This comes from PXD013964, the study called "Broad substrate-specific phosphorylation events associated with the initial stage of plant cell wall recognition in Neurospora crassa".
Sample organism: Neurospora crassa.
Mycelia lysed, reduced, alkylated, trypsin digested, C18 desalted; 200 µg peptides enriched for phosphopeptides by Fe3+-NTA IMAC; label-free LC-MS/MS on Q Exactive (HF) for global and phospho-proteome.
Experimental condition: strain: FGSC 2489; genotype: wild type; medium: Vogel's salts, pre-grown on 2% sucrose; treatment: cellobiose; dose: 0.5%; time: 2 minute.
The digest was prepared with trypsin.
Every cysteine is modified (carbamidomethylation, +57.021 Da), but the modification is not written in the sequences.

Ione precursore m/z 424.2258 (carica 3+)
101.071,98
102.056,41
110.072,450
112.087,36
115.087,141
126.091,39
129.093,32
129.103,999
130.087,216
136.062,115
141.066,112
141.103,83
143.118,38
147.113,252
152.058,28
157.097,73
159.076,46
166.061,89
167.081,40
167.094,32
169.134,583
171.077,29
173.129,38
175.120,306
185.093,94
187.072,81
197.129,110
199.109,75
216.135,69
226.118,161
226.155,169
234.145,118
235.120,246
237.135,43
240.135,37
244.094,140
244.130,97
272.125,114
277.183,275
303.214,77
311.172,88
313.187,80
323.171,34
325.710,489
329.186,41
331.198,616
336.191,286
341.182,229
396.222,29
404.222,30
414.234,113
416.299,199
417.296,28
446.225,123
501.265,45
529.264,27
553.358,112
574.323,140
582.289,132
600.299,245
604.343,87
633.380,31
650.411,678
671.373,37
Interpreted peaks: 129.103 (y1-18), 331.198 (y3), 336.191 (y6^2), 147.113 (y1), 600.299 (b6), 341.182 (internal KDP), 130.087 (y1-17), 244.094 (b3), 574.323 (y5), 582.289 (b6-18), 446.225 (y4), 234.145 (y2), 414.234 (internal DGLK), 187.072 (b2), 313.187 (y3-18), 157.097 (y3-18^2), 216.135 (y2-18), 159.076 (a2), 671.373 (y6), 404.222 (b8-18^2)
Possible identities:
1. ADGLKDPKDPSK (prob. 0.99)
Calculated mass: 1269.6565 Da | Matched intensity: 41% | Backbone bonds with an ion: 8 of 11 | Taxon: Neurospora crassa | Residues whose order the peaks leave open: A1-D2, L4-D6